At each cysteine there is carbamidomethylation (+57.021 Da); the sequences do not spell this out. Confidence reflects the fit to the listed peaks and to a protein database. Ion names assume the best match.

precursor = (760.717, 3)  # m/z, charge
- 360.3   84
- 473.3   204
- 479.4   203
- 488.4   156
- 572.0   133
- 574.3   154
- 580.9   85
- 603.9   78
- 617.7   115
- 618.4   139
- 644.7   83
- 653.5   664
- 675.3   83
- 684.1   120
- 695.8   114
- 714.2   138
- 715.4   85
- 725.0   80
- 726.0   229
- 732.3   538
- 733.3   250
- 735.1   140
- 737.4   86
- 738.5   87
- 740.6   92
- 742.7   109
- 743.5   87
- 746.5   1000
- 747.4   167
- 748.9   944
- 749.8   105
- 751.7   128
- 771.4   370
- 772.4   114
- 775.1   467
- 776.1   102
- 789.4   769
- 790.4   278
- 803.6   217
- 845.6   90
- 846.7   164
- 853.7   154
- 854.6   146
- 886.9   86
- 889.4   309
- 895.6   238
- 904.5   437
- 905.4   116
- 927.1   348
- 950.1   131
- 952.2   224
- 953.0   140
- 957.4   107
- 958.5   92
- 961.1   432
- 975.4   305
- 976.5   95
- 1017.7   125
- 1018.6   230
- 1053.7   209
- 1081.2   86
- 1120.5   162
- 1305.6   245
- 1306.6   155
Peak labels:
  360.3 y3 +NAR
  473.3 y4 +I
  574.3 y5 +T
  675.3 y6 +T
  732.3 y7 +G
  789.4 y8 +G
  975.4 y9 +W
  488.4 y9++
  580.9 y12++ +GGA
  603.9 y18+++
  1120.5 b11
  617.7 b13++ +GG
  1305.6 b14 +A
  653.5 b14++
  746.5 b15++ +W
  775.1 b16++ +G
  803.6 b17++ +G
  904.5 b19++ +TT
  961.1 b20++ +I
  1053.7 b22++ +NA
  771.4 y8-H2O
  737.4 b15-H2O++
  895.6 b19-H2O++
  952.2 b20-H2O++
  733.3 y7 13C
  790.4 y8 13C
  976.5 y9 13C
  1306.6 b14 13C
Interpretation: DGGLEVLHEAVGGAWGGTTINAR
Estimated confidence: near certain
PTMs: none; Chemical formula: C98H154N30O33; Cleavages seen: 11 of 22; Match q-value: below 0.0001; Precursor neutral mass: 2279.129 Da; Order not shown by the fragments: D1-E5, V6-V11, N21-A22

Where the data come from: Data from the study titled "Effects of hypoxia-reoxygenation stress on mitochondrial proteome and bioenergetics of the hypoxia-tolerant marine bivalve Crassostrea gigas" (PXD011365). Organism(s): Magallana gigas. Sample conditions: material: gill mitochondria; extract: phosphoprotein-enriched mitochondrial proteins. enzyme=trypsin. Expect fragment mass errors of up to 0.5 m/z.